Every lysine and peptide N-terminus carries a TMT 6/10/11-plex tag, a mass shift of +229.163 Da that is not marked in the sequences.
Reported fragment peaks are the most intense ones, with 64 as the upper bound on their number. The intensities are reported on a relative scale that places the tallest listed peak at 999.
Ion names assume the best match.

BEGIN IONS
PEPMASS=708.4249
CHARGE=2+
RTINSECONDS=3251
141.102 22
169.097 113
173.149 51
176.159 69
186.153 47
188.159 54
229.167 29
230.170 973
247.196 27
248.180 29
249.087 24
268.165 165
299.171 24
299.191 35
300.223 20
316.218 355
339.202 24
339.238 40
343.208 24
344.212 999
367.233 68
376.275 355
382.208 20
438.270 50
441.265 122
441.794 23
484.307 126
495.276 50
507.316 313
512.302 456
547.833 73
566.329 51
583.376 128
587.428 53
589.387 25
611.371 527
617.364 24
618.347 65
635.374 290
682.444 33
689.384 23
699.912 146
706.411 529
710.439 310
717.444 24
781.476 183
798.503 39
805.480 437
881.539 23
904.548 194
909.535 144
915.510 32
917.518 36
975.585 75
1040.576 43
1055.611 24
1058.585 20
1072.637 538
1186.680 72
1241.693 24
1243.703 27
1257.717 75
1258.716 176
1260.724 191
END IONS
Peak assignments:
344.212: b1
230.170: cleaved tag
1072.637: y8
706.411: y4
611.371: b4
512.302: b3
805.480: y5
376.275: y1
316.218: a1
507.316: y2
710.439: b5
635.374: y3
904.548: y6
781.476: b6
268.165: int(PAV)
699.912: precursor-NH3^2
909.535: b7
583.376: a4
484.307: a3
441.265: b2
169.097: int(PA)
975.585: y7
367.233: int(PAVV)
618.347: y3-NH3
566.329: int(PAVVAQ)
438.270: int(PAVVA)
495.276: b3-NH3
1040.576: b8
682.444: a5
299.171: int(VAQ)
1055.611: y8-NH3
617.364: y3-H2O
689.384: y4-NH3
881.539: a7
141.102: int(PA-CO)
Peptide: NPAVVAQMK (confident, 99%)
Precursor mass error: -1.4 ppm
Bonds covered: 8 of 8
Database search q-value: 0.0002
Neutral mass: 1414.835 Da
Order not fixed by the main ion series: none

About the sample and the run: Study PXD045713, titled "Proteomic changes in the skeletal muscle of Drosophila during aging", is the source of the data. The sample derives from Drosophila melanogaster. The study asks how the skeletal muscle proteome of Drosophila changes with age, as part of work on the ubiquitin-conjugating enzyme UBE2D/eff in proteostasis. Thoraces from young (1-week) and old (8-week) male w1118 flies (5 biological replicates each) were TMT-labelled, pooled and fractionated, so every run holds all samples. Sample details: run type: fraction series; strain: w1118; material: thorax (skeletal muscle), male; mixed conditions: age 1 week and 8 weeks; fraction: 2. Enzyme used for proteolysis: trypsin. Instrument: Orbitrap Fusion; fragmentation: HCD.